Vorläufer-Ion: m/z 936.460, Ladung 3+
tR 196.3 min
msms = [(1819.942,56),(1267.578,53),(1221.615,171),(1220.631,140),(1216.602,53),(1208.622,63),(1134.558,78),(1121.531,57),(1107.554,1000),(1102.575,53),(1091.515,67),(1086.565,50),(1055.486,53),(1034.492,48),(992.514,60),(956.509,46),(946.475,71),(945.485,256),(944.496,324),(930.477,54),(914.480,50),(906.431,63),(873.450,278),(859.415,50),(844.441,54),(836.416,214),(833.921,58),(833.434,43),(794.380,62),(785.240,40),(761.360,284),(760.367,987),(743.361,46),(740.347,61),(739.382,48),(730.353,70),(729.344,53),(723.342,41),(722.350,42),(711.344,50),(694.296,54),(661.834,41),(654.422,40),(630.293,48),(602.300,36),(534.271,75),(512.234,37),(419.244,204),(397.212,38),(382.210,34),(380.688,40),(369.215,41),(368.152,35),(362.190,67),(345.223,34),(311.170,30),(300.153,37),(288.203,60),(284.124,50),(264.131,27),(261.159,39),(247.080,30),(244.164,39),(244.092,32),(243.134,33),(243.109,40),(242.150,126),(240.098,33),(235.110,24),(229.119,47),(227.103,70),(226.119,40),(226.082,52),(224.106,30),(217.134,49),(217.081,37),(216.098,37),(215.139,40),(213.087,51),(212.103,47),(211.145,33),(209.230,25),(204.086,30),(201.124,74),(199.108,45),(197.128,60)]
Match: VTDN[Deamidated]GLQKVEMENQIYAIPEDIMR
Confidence in the match: 90%
Could also be: VTDNGLQ[Deamidated]KVEMENQIYAIPEDIMR (confidence 5%)
Same sequence; the site is what is uncertain.
Formula: C120H195N31O42S2
Calculated monoisotopic mass: 2806.3517 Da
Bonds covered: 12 of 23
Protein match: Hexokinase-2 (HK2, P52789)
Organism: Homo sapiens
Observed mass: 2806.358 Da
Peak annotations for the first candidate: 199.108 is PE-CO internal, 201.124 is b2, 211.145 is IP internal, 216.098 is EN-CO internal, 217.081 is TD internal, 226.082 is EN-H2O internal, 227.103 is PE internal, 229.119 is VE internal, 235.110 is YA internal, 242.150 is LQ internal, 243.109 is NQ internal, 244.092 is EN internal, 380.688 is y6 2+, 419.244 is y3, 534.271 is y4, 602.300 is y10-NH3 2+, 711.344 is b7-H2O, 729.344 is b7, 730.353 is b13 2+, 760.367 is y6, 794.380 is b14 2+, 873.450 is y7, 944.496 is y8, 956.509 is b9, 1107.554 is y9, 1216.602 is b11, 1220.631 is y10

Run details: Biological source: Homo sapiens. The sample: material: colon mucosa biopsy (sigmoid); clinical group: ulcerative colitis (non-inflamed tissue); method: nanoLC C18, Q Exactive Plus, positive DDA, label-free. Digestion: trypsin. These are HCD spectra.